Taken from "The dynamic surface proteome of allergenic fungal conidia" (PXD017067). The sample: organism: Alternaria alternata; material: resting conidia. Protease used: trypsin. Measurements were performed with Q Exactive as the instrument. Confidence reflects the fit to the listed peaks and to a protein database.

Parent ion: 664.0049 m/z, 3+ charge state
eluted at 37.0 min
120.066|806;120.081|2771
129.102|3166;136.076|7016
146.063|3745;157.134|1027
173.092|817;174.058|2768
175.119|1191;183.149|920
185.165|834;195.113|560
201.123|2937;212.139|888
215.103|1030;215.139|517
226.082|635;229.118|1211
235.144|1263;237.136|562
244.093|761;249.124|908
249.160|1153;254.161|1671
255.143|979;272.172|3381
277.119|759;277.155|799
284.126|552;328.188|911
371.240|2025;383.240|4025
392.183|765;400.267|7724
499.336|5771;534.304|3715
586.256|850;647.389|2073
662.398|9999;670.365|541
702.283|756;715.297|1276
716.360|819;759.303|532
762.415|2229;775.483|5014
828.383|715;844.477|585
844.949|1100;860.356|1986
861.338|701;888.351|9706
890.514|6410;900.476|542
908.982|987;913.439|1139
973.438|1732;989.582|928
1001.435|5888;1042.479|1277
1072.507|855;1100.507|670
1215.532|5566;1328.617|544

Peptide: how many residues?
16 amino acid residues.

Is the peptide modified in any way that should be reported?
Yes, the peptide is modified: acetylation on the N-terminus.

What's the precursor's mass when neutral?
In daltons, 1988.993, from (m/z − 1.00728) × 3.

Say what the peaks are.
662.398 → y5
888.351 → b7
400.267 → y3
136.076 → immonium Y
890.514 → y7
1001.435 → b8
499.336 → y4
1215.532 → b10
775.483 → y6
383.240 → y3-NH3
146.063 → a1
129.102 → y1-H2O
201.123 → int. DL-CO
174.058 → b1
860.356 → a7
973.438 → a8
254.161 → int. PR
229.118 → int. DL
249.160 → int. LY-CO
215.103 → int. VD
908.982 → y15++
989.582 → y8
328.188 → int. LVD
1072.507 → a9
277.155 → int. LY
392.183 → int. DLY
244.093 → int. EN
702.283 → b5
1100.507 → b9
226.082 → int. EN-H2O
1328.617 → b11
900.476 → y15-NH3++
759.303 → b6

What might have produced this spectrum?
[+42.0106]-MENERGELVDLYVPRK, probability 0.99

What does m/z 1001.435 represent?
The ion b8 accounts for m/z 1001.435: the first 8 residues (MENERGEL), charge 1+.

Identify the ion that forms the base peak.
The peak at m/z 662.398 is the ion y5, which here means the last 5 residues (YVPRK), charge 1+.

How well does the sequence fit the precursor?
The calculated m/z is 664.0069, so the error is -3.1 ppm.

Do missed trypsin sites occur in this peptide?
The peptide has 2, after R5 and R15.